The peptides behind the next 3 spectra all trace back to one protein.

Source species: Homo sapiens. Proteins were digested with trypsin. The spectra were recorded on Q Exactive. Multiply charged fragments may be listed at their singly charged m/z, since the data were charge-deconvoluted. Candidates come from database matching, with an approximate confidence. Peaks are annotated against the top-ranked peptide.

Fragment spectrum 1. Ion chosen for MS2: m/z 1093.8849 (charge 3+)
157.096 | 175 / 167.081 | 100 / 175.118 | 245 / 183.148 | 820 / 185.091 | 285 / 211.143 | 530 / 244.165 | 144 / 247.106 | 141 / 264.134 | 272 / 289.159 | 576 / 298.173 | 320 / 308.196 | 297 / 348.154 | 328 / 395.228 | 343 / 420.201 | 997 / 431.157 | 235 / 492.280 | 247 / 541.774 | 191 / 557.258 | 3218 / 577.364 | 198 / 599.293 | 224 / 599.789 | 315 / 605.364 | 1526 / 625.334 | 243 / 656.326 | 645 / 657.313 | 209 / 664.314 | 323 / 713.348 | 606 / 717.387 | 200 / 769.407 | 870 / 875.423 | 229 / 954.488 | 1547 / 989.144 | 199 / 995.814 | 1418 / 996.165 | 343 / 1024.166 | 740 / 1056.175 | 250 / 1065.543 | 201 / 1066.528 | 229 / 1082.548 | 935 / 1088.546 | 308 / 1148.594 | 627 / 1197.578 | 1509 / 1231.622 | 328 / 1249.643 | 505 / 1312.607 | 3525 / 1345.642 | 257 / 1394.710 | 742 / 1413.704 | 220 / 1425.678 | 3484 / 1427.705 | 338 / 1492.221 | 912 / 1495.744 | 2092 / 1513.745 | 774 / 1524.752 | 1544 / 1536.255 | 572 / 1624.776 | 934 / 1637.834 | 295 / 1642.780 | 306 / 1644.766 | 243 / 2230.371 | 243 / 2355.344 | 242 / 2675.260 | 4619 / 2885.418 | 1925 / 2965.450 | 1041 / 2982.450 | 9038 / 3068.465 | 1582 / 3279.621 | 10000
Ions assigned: y1 = 175.118; y2 = 289.159; y3 = 420.201; y4 = 557.258; y5 = 656.326; y6 = 769.407; y8 = 954.488; y9 = 1082.548; y9++ = 541.774; y10 = 1197.578; y10++ = 599.293; y11 = 1312.607; y12 = 1425.678; y12++ = 713.348; y13 = 1524.752; y14 = 1637.834; y18++ = 1066.528; y23 = 2675.260; y25 = 2885.418; y26 = 2982.450; b2 = 211.143; b3 = 298.173; b4 = 395.228; b5 = 492.280; b6 = 605.364; b11 = 1148.594; b12 = 1249.643; b14 = 1513.745; b15 = 1642.780; y15-NH3++ = 875.423; y26-NH3 = 2965.450; b12-H2O = 1231.622; b14-H2O = 1495.744; b15-H2O = 1624.776; a2 = 183.148; a6 = 577.364; p = 3279.621; int PS-CO = 157.096; int PS-H2O = 167.081; int PS = 185.091; int PPL = 308.196; int PSDM = 431.157
Interpretation: LPSPPLPSDMLTYTELVLDDQGQLVHMNR (prob. 0.99)

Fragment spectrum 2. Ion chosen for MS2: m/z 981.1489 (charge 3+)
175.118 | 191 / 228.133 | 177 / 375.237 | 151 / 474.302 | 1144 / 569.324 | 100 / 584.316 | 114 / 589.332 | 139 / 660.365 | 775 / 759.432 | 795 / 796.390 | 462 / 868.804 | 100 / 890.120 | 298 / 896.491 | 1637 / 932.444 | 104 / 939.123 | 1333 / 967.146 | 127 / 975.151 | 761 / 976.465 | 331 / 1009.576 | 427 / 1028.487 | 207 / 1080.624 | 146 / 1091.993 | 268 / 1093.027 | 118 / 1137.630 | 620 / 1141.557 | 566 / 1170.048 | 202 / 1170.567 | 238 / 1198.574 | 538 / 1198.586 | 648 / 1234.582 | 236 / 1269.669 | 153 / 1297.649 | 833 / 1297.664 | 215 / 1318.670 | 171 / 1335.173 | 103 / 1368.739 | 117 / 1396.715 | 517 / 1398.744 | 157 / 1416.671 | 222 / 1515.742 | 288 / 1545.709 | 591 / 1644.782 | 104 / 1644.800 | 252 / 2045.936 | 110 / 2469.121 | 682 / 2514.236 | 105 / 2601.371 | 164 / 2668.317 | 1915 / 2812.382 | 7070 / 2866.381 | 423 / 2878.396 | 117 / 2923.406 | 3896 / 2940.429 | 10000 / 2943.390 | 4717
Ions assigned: y1 = 175.118; y3 = 375.237; y4 = 474.302; y5 = 589.332; y6 = 660.365; y7 = 759.432; y8 = 896.491; y9 = 1009.576; y10 = 1080.624; y11 = 1137.630; y11++ = 569.324; y12 = 1545.709; y13 = 1644.782; y21 = 2514.236; b2 = 228.133; b5 = 584.316; b7 = 796.390; b9 = 1028.487; b10 = 1141.557; b11 = 1198.586; b12 = 1297.664; b13 = 1396.715; b17 = 2045.936; b18++ = 1091.993; b21++ = 1234.582; y20-H2O++ = 1170.567; p-H2O+++ = 975.151
Interpretation: VQAERPDTMLGVVC[+305.0682]GALHVADVSLR (prob. 0.90)

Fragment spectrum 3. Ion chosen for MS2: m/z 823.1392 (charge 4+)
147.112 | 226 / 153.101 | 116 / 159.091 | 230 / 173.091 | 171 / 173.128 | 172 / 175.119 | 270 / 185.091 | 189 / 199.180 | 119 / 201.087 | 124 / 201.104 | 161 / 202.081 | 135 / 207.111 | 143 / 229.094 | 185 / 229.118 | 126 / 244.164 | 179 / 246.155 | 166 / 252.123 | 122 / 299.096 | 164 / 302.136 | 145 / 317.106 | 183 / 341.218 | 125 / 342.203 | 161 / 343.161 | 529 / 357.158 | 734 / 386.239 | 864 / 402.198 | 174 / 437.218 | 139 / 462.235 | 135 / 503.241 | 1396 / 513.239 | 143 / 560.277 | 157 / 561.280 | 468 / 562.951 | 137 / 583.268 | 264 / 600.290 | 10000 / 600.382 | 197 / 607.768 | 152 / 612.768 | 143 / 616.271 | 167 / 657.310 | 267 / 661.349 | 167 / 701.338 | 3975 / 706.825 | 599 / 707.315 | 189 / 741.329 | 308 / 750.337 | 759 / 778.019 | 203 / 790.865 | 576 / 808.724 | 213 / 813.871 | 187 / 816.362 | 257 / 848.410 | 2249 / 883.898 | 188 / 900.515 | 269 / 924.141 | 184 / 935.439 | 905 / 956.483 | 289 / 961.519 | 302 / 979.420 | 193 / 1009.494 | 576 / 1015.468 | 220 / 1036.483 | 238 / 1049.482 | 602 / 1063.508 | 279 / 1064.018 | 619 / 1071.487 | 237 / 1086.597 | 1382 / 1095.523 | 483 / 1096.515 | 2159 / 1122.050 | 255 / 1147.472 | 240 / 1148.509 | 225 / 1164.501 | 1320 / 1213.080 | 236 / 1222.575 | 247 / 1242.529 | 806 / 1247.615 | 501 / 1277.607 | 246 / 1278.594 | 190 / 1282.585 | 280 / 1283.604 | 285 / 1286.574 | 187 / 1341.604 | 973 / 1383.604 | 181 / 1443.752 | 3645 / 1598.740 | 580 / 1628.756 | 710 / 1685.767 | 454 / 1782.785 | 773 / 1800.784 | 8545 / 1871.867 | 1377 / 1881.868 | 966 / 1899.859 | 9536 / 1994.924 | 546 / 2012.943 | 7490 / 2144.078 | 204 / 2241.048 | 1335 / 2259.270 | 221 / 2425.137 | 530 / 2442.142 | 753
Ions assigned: y1 = 175.119; y4 = 503.241; y4++ = 252.123; y5 = 600.290; y6 = 701.338; y7 = 848.410; y8 = 935.439; y9 = 1049.482; y10 = 1164.501; y11 = 1277.607; b4 = 402.198; b7 = 816.362; b11 = 1242.529; b12 = 1341.604; b13++ = 706.825; b14++ = 750.337; b15 = 1598.740; b16 = 1685.767; b17 = 1800.784; b18 = 1899.859; b19 = 2012.943; b20++ = 1063.508; b21 = 2241.048; b23 = 2442.142; y5-NH3 = 583.268; y10-NH3 = 1147.472; b11-H2O++ = 612.768; b14-H2O++ = 741.329; b15-H2O++ = 790.865; b17-H2O = 1782.785; b18-H2O = 1881.868; b19-H2O = 1994.924; b24-NH3++ = 1286.574; a18 = 1871.867; int SN = 202.081; int LD = 229.118; int DNS-H2O = 299.096; int VSD = 302.136; int DNS = 317.106; int LLD = 342.203; int LDN = 343.161; b20++ 13C = 1064.018
Interpretation: SSNLNHYGMTHVASVSDVLLDNSFTPPCQR (prob. 0.99)

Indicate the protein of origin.
Acetyl-CoA carboxylase 1 (ACACA, Q13085).